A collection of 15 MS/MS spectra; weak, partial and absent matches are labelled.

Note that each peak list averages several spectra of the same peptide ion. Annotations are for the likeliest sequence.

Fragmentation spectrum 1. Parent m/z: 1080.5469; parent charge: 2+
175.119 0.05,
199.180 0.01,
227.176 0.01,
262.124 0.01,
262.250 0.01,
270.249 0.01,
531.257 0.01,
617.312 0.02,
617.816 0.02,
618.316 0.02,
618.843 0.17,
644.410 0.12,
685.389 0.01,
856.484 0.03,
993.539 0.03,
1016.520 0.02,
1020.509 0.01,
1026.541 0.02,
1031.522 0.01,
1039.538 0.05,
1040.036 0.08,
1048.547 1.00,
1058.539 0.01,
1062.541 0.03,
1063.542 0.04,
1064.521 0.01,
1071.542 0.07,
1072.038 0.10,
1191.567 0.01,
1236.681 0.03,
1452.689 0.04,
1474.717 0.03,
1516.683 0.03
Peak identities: y1 +R = 175.119, y6 = 644.410, y8 +PD = 856.484, y9 +H = 993.539, y11 +SR = 1236.681, y11^2 = 618.843, y18^2 = 1016.520, b14 = 1516.683, b6-18 = 531.257, b14-64 = 1452.689, parent-64^2 = 1048.547, parent-18^2 = 1071.542, parent-17^2 = 1072.038
Sequence: GAYGTVIM[+15.9949]DSRHPDTLLAAR (confidence 90%)
Mods: oxidation on M8
Bond coverage: 6 of 19
Source protein: Glutamine--fructose-6-phosphate aminotransferase [isomerizing] (glmS, P17169)
Protein's organism: Escherichia coli

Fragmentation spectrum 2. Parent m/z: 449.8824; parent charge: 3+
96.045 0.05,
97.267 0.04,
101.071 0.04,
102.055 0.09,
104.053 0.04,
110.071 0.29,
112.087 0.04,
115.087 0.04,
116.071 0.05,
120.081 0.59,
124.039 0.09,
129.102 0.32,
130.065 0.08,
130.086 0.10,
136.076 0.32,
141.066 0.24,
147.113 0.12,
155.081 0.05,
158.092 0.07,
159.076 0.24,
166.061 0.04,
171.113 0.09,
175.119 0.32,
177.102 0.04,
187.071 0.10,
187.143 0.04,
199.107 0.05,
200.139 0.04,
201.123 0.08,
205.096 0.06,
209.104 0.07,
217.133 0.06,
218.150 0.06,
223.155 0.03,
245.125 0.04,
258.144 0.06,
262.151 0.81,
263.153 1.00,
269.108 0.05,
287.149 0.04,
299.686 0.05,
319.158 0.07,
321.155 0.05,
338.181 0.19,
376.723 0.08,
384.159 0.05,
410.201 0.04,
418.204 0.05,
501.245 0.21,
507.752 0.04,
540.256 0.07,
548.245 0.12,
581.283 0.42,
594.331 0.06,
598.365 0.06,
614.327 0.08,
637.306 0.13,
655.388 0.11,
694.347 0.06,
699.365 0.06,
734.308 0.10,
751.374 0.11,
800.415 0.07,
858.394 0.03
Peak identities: y1 +R = 175.119, y2 +Y = 338.181, y3 +Y = 501.245, y4 +L = 614.327, y6 +ED = 858.394, y7^2 +R = 507.752, y8^2 +F = 581.283, b2 +GE = 187.071, b6 = 734.308, y1-17 = 158.092, y2-17 = 321.155, a2 = 159.076, internal FRED = 548.245, immonium E = 102.055, immonium R-17 = 112.087, immonium F = 120.081, immonium Y = 136.076
Sequence: GEFREDLYYR (confidence 99%)
Mods: none
Bond coverage: 7 of 9
Source protein: Transcriptional regulatory protein GlrR (glrR, P0AFU4)
Protein's organism: Escherichia coli

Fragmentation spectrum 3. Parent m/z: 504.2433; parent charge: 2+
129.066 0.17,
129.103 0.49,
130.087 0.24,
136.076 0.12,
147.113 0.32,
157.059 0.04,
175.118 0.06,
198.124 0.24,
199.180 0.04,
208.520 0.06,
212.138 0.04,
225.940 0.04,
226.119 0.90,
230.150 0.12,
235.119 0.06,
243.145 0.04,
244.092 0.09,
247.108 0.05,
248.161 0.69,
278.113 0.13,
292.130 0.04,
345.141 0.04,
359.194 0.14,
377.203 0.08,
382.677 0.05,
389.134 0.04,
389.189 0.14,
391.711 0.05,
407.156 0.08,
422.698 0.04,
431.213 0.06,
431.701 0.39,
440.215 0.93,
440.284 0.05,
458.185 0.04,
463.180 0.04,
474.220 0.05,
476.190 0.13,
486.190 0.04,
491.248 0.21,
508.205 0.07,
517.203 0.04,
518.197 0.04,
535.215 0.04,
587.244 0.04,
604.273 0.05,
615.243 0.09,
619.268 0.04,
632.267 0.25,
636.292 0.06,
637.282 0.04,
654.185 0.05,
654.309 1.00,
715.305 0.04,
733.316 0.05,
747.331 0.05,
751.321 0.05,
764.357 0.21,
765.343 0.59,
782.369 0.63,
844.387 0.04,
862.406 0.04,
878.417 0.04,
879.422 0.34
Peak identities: y1 +K = 147.113, y2 +T = 248.161, y3 +E = 377.203, y4 +N = 491.248, y5 +Y = 654.309, y6 +Q = 782.369, y7 +P = 879.422, y7^2 = 440.215, b2 +GA = 129.066, b3 +P = 226.119, y1-18 = 129.103, y1-17 = 130.087, y2-18 = 230.150, y3-18 = 359.194, y4-17 = 474.220, y5-17 = 637.282, y6-18 = 764.357, y6-17 = 765.343, y7-18^2 = 431.213, y7-17^2 = 431.701, a3 = 198.124, internal NE = 244.092, internal YN = 278.113, internal QY = 292.130, internal NET = 345.141, internal PQY = 389.189, internal YNE = 407.156, internal YNET = 508.205, internal QYNE = 535.215, internal PQYNE = 632.267, internal PQYNET = 733.316, immonium Y = 136.076
Sequence: GAPQYNETK (confidence 99%)
Mods: none
Bond coverage: 7 of 8
Source protein: Anaerobic dimethyl sulfoxide reductase chain B (dmsB, P18776)
Protein's organism: Escherichia coli

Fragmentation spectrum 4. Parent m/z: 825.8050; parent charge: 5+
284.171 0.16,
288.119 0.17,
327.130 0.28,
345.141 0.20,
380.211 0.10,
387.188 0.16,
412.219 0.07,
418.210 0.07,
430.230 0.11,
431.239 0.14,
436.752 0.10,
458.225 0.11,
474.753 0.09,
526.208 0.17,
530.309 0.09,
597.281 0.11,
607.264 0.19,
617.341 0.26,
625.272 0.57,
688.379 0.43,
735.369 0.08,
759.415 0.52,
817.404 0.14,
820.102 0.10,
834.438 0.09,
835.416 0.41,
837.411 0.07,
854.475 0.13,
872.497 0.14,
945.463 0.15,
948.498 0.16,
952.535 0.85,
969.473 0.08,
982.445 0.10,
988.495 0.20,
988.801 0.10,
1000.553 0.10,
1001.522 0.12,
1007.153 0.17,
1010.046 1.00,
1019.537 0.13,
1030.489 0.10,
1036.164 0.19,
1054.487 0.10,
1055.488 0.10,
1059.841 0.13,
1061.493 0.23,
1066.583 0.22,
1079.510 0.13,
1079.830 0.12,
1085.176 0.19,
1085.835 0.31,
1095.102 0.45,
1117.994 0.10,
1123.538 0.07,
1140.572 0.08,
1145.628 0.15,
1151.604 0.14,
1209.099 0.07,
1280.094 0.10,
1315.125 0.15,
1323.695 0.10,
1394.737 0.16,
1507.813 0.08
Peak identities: y2 +HK = 284.171, y3 +F = 431.239, y4 +V = 530.309, y5 +S = 617.341, y6 +A = 688.379, y7 +A = 759.415, y7^2 = 380.211, y8 +L = 872.497, y8^2 = 436.752, y10 +GA = 1000.553, y29^3 = 1007.153, y30^3 +S = 1036.164, y31^3 +A = 1059.841, b4 = 526.208, b5 +V = 625.272, b7 +PL = 835.416, b7^2 = 418.210, b8 +I = 948.498, b8^2 = 474.753, b9 +A = 1019.537, b30^3 = 1061.493, b31^3 +A = 1085.176, b5-18 = 607.264, b7-18 = 817.404, b9-18 = 1001.522, a5 = 597.281
Sequence: EVC[+57.0215]HVPLIASGGAGTMEHFLEAFRDADVDGALAASVFHK (confidence 90%)
Mods: carbamidomethylation on C3
Bond coverage: 15 of 38
Source protein: Imidazole glycerol phosphate synthase subunit HisF (hisF, P60664)
Protein's organism: Escherichia coli

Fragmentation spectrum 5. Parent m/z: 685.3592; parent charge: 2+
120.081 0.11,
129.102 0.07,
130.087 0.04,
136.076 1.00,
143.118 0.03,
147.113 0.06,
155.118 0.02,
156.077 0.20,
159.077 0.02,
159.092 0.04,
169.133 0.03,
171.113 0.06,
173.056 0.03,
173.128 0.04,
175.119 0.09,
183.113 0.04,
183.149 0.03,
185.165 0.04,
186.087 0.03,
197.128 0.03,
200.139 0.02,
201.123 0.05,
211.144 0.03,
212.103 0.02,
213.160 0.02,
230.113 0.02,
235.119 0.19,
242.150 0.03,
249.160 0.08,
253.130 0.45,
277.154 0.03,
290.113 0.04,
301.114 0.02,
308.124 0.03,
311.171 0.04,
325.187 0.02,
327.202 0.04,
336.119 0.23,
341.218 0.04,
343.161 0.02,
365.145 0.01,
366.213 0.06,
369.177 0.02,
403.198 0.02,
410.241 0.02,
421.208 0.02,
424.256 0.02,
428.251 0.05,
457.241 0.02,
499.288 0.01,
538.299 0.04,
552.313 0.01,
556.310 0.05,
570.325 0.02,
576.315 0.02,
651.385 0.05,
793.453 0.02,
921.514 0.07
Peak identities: y1 +H = 156.077, y2 +P = 253.130, y3 +I = 366.213, y7 = 793.453, y9 +GA = 921.514, b2 +GD = 173.056, b3 +Y = 336.119, y2-18 = 235.119, y5-17 = 576.315, a3 = 308.124, internal LG-28 = 143.118, internal LG = 171.113, internal TV-28 = 173.128, internal TV-18 = 183.113, internal IP-28 = 183.149, internal VI-28 = 185.165, internal TV = 201.123, internal IP = 211.144, internal GAT-18 = 212.103, internal VI = 213.160, internal GAT = 230.113, internal LGA = 242.150, internal YL-28 = 249.160, internal YL = 277.154, internal VQV = 327.202, internal QVI = 341.218, internal TVQV = 428.251, immonium Y = 136.076
Sequence: GDYLGATVQVIPH (confidence 99%)
Mods: none
Bond coverage: 7 of 12
Source protein: CTP synthase (pyrG, P0A7E5)
Protein's organism: Escherichia coli

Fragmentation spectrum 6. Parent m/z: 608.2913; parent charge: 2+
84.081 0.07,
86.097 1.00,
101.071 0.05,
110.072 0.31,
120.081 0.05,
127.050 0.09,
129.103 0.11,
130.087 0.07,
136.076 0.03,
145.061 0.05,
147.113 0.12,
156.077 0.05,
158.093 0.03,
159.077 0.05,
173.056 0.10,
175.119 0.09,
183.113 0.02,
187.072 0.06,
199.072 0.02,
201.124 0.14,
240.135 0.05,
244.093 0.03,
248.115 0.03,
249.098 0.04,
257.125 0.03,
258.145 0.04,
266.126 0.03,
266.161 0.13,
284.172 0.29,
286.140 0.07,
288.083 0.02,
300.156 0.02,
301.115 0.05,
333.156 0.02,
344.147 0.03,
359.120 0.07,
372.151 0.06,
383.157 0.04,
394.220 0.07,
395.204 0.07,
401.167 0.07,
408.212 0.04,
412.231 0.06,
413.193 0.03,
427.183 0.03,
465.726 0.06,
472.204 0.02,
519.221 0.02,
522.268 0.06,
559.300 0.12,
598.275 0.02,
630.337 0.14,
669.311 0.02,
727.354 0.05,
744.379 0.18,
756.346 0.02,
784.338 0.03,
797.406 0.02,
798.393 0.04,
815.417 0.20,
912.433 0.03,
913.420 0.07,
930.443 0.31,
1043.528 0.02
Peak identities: y1 +K = 147.113, y2 +H = 284.172, y3 +Q = 412.231, y4 +F = 559.300, y5 +A = 630.337, y6 +N = 744.379, y7 +A = 815.417, y7^2 = 408.212, y8 +D = 930.443, y8^2 = 465.726, y9 +I = 1043.528, y9^2 = 522.268, b2 +GD = 173.056, b3 +I = 286.140, b4 +D = 401.167, b5 +A = 472.204, y1-18 = 129.103, y1-17 = 130.087, y2-18 = 266.161, y3-18 = 394.220, y3-17 = 395.204, y6-17 = 727.354, y7-17 = 798.393, y8-18 = 912.433, y8-17 = 913.420, b4-18 = 383.157, a2 = 145.061, a3 = 258.145, internal DA-28 = 159.077, internal DA = 187.072, internal ANA = 257.125, internal QH = 266.126, internal IDA = 300.156, internal DAN = 301.115, internal NAF = 333.156, internal DID = 344.147, internal DANA = 372.151, internal FQH = 413.193, immonium K-17 = 84.081, immonium L/I = 86.097, immonium Q = 101.071, immonium H = 110.072, immonium F = 120.081
Sequence: GDIDANAFQHK (confidence 99%)
Mods: none
Bond coverage: 9 of 10
Source protein: D-methionine-binding lipoprotein MetQ (metQ, P28635)
Protein's organism: Escherichia coli

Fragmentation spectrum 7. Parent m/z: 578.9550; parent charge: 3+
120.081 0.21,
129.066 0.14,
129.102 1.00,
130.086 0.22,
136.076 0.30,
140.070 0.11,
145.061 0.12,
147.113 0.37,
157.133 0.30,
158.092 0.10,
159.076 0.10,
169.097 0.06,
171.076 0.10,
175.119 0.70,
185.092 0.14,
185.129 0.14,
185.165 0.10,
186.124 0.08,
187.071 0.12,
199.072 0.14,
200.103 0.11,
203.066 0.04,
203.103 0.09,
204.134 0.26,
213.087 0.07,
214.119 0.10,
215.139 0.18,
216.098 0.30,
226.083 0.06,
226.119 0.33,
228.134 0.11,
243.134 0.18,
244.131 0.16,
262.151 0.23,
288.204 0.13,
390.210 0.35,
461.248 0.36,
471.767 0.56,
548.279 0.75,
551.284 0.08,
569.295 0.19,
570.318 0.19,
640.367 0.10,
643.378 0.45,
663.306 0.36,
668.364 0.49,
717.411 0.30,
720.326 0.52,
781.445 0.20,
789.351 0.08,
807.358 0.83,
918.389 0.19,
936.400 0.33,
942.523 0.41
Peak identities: y1 +R = 175.119, y2 +S = 262.151, y3 +Q = 390.210, y4 +A = 461.248, y5 +S = 548.279, y6 +D = 663.306, y7 +G = 720.326, y8 +S = 807.358, y9 +E = 936.400, y1-17 = 158.092, y8-18 = 789.351, y9-18 = 918.389, b2-18 = 213.087, b5-18 = 569.295, b6-18 = 668.364, b7-18 = 781.445, a2 = 203.103, internal SG = 145.061, internal SA = 159.076, internal AQ = 200.103, internal DS = 203.066, internal IE-28 = 215.139, internal QS = 216.098, internal IE = 243.134, internal N[+0.9840]K = 244.131
Sequence: ETN[+0.9840]KLVIESGDSAQSR (confidence 99%)
Mods: deamidation on N3
Bond coverage: 9 of 15
Source protein: UPF0482 protein YnfB (ynfB, P76170)
Protein's organism: Escherichia coli

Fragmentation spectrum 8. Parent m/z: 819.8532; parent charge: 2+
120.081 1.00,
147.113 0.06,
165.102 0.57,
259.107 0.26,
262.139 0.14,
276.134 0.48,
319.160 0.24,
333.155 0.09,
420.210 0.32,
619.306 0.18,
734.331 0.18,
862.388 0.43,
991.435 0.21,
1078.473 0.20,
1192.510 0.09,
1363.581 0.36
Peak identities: y1 +K = 147.113, y2 +N[+0.9840] = 262.139, y3 +G = 319.160, y4 +T = 420.210, y6 +AQ = 619.306, y7 +D = 734.331, y9 +GA = 862.388, y10 +E = 991.435, y11 +S = 1078.473, y12 +N = 1192.510, y14 +GN = 1363.581, b2 +FQ = 276.134, b3 +G = 333.155, b2-17 = 259.107, immonium F = 120.081
Sequence: FQGNNSEGADAQTGN[+0.9840]K (confidence 99%)
Mods: deamidation on N15
Bond coverage: 12 of 15
Source protein: Outer membrane porin F (ompF, P02931)
Protein's organism: Escherichia coli

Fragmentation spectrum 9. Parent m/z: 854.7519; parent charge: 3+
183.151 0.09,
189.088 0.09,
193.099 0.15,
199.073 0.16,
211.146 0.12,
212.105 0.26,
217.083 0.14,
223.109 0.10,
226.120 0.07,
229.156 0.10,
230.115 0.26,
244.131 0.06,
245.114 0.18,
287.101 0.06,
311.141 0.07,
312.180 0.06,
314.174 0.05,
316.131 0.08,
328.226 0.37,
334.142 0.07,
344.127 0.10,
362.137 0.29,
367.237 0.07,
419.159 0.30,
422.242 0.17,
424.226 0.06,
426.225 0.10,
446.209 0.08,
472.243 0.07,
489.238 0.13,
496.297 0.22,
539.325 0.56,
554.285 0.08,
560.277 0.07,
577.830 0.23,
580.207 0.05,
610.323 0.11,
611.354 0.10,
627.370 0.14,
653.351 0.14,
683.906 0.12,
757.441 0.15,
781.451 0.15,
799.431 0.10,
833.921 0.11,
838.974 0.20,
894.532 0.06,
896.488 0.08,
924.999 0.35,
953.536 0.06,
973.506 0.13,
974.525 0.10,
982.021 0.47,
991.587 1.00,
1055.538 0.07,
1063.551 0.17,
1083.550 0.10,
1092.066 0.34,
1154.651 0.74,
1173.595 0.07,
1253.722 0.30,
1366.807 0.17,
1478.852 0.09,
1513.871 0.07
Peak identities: y2 +HR = 312.180, y4 +NQ = 554.285, y5 +V = 653.351, y6 +K = 781.451, y7 +I = 894.532, y8 +P = 991.587, y8^2 = 496.297, y9 +Y = 1154.651, y9^2 = 577.830, y10 +V = 1253.722, y10^2 = 627.370, y11 +L = 1366.807, y11^2 = 683.906, y12 +F = 1513.871, y12^2 = 757.441, y13^2 +Y = 838.974, y14^2 +D = 896.488, y15^2 +G = 924.999, y16^2 +N = 982.021, y17^2 +Y = 1063.551, y18^2 +G = 1092.066, y19^2 +Y = 1173.595, b2 +ES = 217.083, y16-17^2 = 973.506, y18-17^2 = 1083.550, b2-18 = 199.073, b3-18 = 362.137, b4-18 = 419.159, a2 = 189.088, internal PI-28 = 183.151, internal PI = 211.146, internal NGD = 287.101, internal YF = 311.141, internal YFL = 424.226
Sequence: ESYGYNGDYFLVYPIKVNQHR (confidence 99%)
Mods: none
Bond coverage: 17 of 20
Source protein: Biosynthetic arginine decarboxylase (speA, P21170)
Protein's organism: Escherichia coli

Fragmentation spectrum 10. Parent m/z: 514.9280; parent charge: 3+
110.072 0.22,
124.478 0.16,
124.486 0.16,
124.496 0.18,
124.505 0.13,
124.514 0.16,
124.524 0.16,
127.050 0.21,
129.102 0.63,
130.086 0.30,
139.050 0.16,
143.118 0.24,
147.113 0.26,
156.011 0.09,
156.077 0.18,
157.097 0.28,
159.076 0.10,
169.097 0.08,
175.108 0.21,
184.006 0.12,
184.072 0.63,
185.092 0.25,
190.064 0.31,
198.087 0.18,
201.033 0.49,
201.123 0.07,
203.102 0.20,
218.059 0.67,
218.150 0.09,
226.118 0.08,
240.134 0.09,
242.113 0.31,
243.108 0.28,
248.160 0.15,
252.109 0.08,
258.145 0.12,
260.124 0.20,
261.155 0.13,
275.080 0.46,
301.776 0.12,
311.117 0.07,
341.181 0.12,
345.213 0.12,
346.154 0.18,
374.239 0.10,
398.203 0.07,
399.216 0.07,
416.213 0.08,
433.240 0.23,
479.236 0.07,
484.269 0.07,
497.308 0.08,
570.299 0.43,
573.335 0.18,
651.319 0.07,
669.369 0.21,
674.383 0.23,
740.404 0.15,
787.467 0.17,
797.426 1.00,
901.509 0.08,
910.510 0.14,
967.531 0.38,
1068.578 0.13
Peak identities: y1 +K = 147.113, y2 +A = 218.150, y4 +NT = 433.240, y5 +H = 570.299, y6 +V = 669.369, y7 +A = 740.404, y8 +G = 797.426, y8^2 = 399.216, y9 +I = 910.510, y10 +G = 967.531, y10^2 = 484.269, y11 +T = 1068.578, b2 +GC[+57.0215] = 218.059, b3 +G = 275.080, y1-18 = 129.102, y1-17 = 130.086, y2-17 = 201.123, y4-17 = 416.213, a2 = 190.064, internal GVT-18 = 240.134, internal TTG-18 = 242.113, internal GVT = 258.145, internal TTG = 260.124, immonium H = 110.072
Sequence: GC[+57.0215]GVTTGIGAVHNTAK (confidence 99%)
Mods: carbamidomethylation on C2
Bond coverage: 12 of 15
Source protein: S-(hydroxymethyl)glutathione dehydrogenase (frmA, P25437)
Protein's organism: Escherichia coli

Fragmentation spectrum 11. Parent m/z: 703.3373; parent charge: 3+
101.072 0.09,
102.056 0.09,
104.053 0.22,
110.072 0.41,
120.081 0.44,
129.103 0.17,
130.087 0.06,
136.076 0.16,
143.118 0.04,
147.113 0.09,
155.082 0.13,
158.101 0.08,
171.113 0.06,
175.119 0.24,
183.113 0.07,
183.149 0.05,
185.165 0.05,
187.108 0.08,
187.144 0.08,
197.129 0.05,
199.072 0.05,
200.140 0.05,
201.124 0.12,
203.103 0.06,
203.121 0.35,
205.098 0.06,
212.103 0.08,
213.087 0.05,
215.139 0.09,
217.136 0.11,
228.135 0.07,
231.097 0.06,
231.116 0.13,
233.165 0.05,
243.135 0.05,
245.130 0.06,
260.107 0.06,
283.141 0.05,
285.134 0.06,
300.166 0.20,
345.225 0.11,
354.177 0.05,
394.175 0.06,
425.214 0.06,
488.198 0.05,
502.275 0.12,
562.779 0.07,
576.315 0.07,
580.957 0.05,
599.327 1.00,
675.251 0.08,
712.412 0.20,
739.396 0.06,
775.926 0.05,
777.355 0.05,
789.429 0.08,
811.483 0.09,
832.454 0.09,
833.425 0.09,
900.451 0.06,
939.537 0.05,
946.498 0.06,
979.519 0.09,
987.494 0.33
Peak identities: y1 +R = 175.119, y6 = 502.275, y7 +P = 599.327, y7^2 = 300.166, y8 +I = 712.412, y9 +V = 811.483, y10 +Q = 939.537, b2 +GF = 205.098, internal PGG = 212.103, internal PGGA = 283.141, internal PGGAA = 354.177, internal PGGAAA = 425.214, immonium Q = 101.072, immonium E = 102.056, immonium M = 104.053, immonium F = 120.081
Sequence: GFMEVETPMM[+15.9949]QVIPGGAAAR (confidence 35%); GFMEVETPM[+15.9949]MQVIPGGAAAR (confidence 35%); GFM[+15.9949]EVETPMMQVIPGGAAAR (confidence 20%)
Source protein: Lysine--tRNA ligase (lysS, P0A8N3)
Protein's organism: Escherichia coli

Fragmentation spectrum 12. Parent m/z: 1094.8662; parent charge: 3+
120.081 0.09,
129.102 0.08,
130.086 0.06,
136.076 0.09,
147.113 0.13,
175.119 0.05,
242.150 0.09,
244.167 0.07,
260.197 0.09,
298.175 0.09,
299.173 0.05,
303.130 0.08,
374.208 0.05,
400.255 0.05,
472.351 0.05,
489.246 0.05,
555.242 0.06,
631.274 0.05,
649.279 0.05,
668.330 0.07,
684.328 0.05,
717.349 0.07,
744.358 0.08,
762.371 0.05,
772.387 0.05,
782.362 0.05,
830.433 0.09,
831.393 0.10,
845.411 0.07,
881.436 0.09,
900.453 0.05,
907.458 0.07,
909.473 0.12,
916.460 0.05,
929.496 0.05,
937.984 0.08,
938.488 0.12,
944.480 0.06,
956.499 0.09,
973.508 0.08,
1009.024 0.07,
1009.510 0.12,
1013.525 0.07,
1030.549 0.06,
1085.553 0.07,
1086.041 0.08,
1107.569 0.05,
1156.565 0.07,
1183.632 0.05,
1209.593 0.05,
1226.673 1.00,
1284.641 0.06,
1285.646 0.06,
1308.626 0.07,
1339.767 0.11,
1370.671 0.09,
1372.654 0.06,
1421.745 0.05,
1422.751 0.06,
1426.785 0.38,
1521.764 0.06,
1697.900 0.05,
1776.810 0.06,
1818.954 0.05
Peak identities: y1 +K = 147.113, y2 +I = 260.197, y7 = 900.453, y8 +L = 1013.525, y10 +GL = 1183.632, y1-18 = 129.102, y1-17 = 130.086, b25-17^2 = 1372.654, immonium F = 120.081, immonium Y = 136.076
Sequence: ETPN[+0.9840]ATWPVHAVITN[+0.9840]STYDGLLYNTDFIK (confidence 60%); something else (confidence 40%)

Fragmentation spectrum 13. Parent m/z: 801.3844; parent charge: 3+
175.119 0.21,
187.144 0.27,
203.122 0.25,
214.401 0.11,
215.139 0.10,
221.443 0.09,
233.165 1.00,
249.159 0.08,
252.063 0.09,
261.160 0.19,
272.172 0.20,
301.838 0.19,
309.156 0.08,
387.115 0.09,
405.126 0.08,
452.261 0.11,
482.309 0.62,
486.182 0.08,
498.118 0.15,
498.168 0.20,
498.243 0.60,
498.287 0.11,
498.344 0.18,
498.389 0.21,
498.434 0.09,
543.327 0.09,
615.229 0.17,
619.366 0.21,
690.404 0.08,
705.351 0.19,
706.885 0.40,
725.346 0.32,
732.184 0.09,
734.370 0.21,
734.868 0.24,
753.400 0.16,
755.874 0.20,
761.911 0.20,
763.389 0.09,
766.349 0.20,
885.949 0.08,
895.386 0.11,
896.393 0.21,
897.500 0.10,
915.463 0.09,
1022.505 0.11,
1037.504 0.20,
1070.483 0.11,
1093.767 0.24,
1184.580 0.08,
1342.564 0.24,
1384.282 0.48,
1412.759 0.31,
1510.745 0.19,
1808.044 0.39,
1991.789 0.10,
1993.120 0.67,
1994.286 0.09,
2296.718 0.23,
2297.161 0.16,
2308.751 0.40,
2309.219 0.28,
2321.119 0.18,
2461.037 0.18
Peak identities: y1 +R = 175.119, y2 +P = 272.172, y4 +PL = 482.309, y5 +H = 619.366, y6 +A = 690.404, y10 = 1184.580, y13 +PTQ = 1510.745, y13^2 = 755.874, b2 +FI = 261.160, y13-98 = 1412.759, y13-98^2 = 706.885, y19-98^2 = 1022.505, a2 = 233.165, internal DSDS = 405.126
Sequence: FIDSDSVQPTQAELT[+79.9663]AHPLPR (confidence 85%); something else (confidence 15%)
Mods: phosphorylation on T15
Bond coverage: 8 of 20
Source protein: Multiphosphoryl transfer protein 1 (fryA, P77439)
Protein's organism: Escherichia coli

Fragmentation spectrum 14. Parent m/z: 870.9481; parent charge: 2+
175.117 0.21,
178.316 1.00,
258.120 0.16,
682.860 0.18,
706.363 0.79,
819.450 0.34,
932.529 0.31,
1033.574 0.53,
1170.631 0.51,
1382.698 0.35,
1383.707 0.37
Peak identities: y1 +R = 175.117, y6 = 706.363, y7 +L = 819.450, y8 +L = 932.529, y9 +T = 1033.574, y10 +H = 1170.631, y12 +PD = 1382.698, y12-18^2 = 682.860, y12 iso1 = 1383.707
Sequence: FPNPDHTLLPGMFVR (confidence 99%)
Mods: none
Bond coverage: 7 of 14
Source protein: Multidrug efflux pump subunit AcrA (acrA, P0AE06)
Protein's organism: Escherichia coli

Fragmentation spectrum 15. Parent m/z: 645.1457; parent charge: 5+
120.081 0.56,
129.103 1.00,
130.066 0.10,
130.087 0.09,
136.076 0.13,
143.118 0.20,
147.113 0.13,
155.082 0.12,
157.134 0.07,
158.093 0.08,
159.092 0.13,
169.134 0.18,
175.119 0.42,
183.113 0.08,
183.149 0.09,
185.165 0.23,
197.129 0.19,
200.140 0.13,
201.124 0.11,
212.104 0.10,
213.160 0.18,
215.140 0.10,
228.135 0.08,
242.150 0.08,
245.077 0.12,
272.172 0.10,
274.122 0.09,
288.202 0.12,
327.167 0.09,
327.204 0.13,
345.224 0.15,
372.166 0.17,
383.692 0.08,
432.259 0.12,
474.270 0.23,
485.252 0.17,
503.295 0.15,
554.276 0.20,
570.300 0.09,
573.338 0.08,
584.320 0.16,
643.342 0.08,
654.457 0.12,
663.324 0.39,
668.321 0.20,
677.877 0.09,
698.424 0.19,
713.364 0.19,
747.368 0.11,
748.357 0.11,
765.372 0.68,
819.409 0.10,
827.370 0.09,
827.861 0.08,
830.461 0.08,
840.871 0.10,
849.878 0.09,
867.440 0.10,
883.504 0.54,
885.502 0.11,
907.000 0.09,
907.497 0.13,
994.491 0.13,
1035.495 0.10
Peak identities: y1 +R = 175.119, y3 +AV = 345.224, y4 +E = 474.270, y5 +V = 573.338, y8 +PVN = 883.504, y12^2 = 677.877, y16^2 = 907.000, b3 +FSH = 372.166, b4 +L = 485.252, b5 +V = 584.320, b6 +E = 713.364, b8 +PG = 867.440, y1-17 = 158.093, internal KPT = 327.204, immonium F = 120.081, immonium W = 159.092, y16^2 iso1 = 907.497
Sequence: FSHLVEPGLN[+0.9840]WKPTFIDEVKPVNVEAVR (confidence 90%)
Mods: deamidation on N10
Bond coverage: 12 of 27
Source protein: Modulator of FtsH protease HflK (hflK, P0ABC7)
Protein's organism: Escherichia coli

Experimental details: The sample was sourced from Escherichia coli. The fragmentation method was HCD.